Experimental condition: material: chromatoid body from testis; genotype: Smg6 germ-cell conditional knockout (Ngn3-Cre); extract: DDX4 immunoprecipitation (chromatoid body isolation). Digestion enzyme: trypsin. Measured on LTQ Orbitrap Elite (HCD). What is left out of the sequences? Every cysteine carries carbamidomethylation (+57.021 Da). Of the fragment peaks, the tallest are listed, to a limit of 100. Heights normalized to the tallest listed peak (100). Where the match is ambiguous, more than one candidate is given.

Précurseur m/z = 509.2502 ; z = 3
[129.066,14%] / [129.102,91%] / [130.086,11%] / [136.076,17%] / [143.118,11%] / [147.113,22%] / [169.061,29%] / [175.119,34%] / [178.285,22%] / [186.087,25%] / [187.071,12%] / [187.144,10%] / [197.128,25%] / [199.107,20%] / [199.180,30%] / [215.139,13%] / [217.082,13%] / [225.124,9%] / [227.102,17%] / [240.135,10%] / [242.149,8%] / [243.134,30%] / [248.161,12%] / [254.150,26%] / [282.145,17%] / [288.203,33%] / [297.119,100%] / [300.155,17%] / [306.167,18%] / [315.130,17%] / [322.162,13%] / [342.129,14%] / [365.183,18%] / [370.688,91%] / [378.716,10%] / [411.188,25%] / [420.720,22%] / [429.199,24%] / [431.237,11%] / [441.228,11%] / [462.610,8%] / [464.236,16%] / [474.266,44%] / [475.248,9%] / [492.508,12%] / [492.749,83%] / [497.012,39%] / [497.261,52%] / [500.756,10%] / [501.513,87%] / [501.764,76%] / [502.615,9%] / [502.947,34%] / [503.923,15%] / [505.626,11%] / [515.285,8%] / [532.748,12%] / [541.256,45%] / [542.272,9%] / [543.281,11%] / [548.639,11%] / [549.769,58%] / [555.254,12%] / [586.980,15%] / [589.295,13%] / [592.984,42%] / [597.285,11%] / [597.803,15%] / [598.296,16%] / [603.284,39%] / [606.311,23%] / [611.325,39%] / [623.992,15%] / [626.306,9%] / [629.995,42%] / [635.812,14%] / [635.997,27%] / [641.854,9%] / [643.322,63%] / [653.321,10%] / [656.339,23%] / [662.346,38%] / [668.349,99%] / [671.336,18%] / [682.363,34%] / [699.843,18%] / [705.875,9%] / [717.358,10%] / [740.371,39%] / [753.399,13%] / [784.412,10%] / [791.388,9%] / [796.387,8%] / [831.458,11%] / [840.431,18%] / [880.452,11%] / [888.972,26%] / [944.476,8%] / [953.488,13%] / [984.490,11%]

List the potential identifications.
1. EGQLNGSSAAHGEIR (prob. 99%)

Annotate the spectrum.
m/z 169.061: b2-H2O
m/z 175.119: y1
m/z 187.071: b2
m/z 282.145: GEI-H2O internal
m/z 288.203: y2
m/z 297.119: b3-H2O
m/z 300.155: GEI internal
m/z 306.167: y5++
m/z 315.130: b3
m/z 411.188: b4-NH3
m/z 420.720: y8++
m/z 464.236: y9++
m/z 474.266: y4
m/z 492.749: y10++
m/z 541.256: y11-NH3++
m/z 549.769: y11++
m/z 555.254: b12++
m/z 597.803: y12-NH3++
m/z 606.311: y12++
m/z 611.325: y5
m/z 682.363: y6
m/z 753.399: y7
m/z 840.431: y8
m/z 984.490: y10